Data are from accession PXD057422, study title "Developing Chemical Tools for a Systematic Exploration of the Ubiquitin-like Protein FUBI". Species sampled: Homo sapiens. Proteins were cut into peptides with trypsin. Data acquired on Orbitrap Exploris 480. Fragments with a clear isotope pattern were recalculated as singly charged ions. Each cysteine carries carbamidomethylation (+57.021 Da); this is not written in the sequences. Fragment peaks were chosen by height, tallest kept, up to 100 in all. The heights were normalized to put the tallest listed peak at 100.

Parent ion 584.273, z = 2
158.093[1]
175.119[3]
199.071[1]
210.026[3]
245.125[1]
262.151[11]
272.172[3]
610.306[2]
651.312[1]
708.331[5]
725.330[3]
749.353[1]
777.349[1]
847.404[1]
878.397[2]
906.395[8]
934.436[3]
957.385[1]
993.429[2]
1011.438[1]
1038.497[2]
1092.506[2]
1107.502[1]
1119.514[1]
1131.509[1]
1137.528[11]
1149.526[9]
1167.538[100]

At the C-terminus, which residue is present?
Arginine, i.e. R.

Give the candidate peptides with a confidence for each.
* (+42.01)-SSSRGPYESR (confidence 0.90)

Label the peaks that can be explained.
mz,ion
175.119,y1
262.151,y2
651.312,y5
708.331,y6
1038.497,y9
777.349,b7
906.395,b8
993.429,b9
158.093,y1-NH3
245.125,y2-NH3
847.404,y7-NH3
934.436,y8-NH3
199.071,b2-H2O
749.353,a7
878.397,a8
1167.538,p

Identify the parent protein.
Hornerin (HRNR, Q86YZ3), residues 1268 to 1277.

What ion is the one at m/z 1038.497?
m/z 1038.497: y9, the last 9 residues (SSRGPYESR), charge 1+.

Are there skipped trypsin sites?
After R4; 1 in total.

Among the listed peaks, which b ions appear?
b7, b8 and b9.